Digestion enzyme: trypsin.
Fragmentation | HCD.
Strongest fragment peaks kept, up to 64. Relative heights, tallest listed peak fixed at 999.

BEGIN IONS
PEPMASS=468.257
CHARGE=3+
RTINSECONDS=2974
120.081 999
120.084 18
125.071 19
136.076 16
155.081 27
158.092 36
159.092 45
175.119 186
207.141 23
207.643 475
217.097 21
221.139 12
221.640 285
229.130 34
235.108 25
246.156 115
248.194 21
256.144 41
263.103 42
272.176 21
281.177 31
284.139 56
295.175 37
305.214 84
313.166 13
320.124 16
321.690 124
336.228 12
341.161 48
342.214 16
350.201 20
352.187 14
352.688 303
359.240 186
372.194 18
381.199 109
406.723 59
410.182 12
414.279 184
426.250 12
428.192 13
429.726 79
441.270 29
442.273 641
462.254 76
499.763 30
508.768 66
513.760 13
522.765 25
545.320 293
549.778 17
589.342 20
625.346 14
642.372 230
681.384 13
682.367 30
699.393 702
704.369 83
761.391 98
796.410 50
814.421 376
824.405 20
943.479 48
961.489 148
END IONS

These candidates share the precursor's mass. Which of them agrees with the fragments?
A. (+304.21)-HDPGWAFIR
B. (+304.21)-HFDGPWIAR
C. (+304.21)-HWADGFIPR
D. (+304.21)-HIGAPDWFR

The answer is B.

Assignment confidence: 0.99
What each peak is: y1 at 175.119 | y2 at 246.156 | y3 at 359.240 | y4 at 545.320 | y5 at 642.372 | y5++ at 321.690 | y6 at 699.393 | y6++ at 350.201 | y7 at 814.421 | y8 at 961.489 | b1 at 442.273 | b1++ at 221.640 | b2 at 589.342 | b2++ at 295.175 | b3 at 704.369 | b3++ at 352.688 | b4 at 761.391 | b4++ at 381.199 | b5++ at 429.726 | b6++ at 522.765 | y1-NH3 at 158.092 | y2-NH3 at 229.130 | y3-NH3 at 342.214 | y5-NH3 at 625.346 | y6-NH3 at 682.367 | y7-H2O at 796.410 | y8-H2O at 943.479 | b4-H2O++ at 372.194 | b6-H2O++ at 513.760 | a1 at 414.279 | precursor-H2O+++ at 462.254 | int. GP at 155.081 | int. FD-CO at 235.108 | int. PW-CO at 256.144 | int. FD at 263.103 | int. PW at 284.139 | int. FDG at 320.124 | int. GPW at 341.161 | Imm-F at 120.081 | Imm-W at 159.092 | cleaved tag at 305.214